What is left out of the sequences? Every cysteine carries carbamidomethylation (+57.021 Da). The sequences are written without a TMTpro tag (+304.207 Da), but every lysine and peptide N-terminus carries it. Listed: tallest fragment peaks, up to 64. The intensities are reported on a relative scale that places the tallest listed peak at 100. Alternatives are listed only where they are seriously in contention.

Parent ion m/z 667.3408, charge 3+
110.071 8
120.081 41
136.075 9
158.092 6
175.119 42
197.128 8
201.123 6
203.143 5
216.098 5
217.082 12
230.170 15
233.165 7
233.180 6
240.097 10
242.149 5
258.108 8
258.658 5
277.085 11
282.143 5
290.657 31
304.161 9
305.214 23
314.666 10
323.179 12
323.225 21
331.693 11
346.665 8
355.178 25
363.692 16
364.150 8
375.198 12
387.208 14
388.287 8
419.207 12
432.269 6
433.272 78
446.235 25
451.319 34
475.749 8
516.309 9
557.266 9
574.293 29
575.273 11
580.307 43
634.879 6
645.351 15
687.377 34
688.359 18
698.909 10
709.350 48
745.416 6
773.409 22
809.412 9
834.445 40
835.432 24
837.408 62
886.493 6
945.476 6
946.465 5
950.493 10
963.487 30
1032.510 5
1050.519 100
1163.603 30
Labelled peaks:
120.081  imm. F
158.092  y1-NH3+
175.119  y1+
201.123  int. IS
216.098  int. SQ
240.097  int. EQ-H2O
242.149  int. QI
258.108  int. EQ
277.085  int. M(ox)E
304.161  y2+
305.214  cleaved tag
375.198  y3+
433.272  b1+
446.235  y4+
516.309  b2-CH4SO+
557.266  y5-NH3+
574.293  y5+
580.307  b2+
645.351  b3-CH4SO+
687.377  y6+
709.350  b3+
773.409  b4-CH4SO+
809.412  a4+
834.445  y7+
837.408  b4+
886.493  b5-CH4SO+
945.476  y8-NH3+
950.493  b5+
1032.510  y9-NH3+
Peptide matches: {"QM(ox)EQISQFLQAAER isolated at M+1": 0.90}
PTMs: oxidation on M2
Explained intensity: 54%
Stretches of unproven order: S6-Q7

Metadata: Sample from Homo sapiens. Enzyme: trypsin. Instrument and fragmentation method: Orbitrap Exploris 480, HCD.